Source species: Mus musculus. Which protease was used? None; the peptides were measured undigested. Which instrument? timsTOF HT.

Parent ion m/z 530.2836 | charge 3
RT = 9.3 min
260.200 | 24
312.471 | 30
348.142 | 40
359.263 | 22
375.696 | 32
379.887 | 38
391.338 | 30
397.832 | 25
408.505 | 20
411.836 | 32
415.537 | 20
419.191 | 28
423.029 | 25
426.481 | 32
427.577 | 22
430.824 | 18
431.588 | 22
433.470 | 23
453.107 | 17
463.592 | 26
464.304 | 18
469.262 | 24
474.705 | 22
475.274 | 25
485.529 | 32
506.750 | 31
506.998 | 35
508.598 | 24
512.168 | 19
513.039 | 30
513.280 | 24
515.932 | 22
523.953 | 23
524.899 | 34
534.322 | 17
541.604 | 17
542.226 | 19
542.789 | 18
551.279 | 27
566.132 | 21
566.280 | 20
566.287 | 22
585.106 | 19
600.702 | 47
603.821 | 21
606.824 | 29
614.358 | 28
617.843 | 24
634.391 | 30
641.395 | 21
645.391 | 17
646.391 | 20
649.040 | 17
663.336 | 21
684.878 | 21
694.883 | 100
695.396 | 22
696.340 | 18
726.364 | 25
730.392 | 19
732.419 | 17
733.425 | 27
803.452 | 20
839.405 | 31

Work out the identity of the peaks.
260.200 y2, 359.263 y3, 617.843 y12^2+, 645.391 y6, 694.883 y14^2+, 730.392 y15^2+, 732.419 y7, 803.452 y8, 839.405 b9-18

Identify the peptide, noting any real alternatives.
EAPGRSSTASGTQVLK (99%)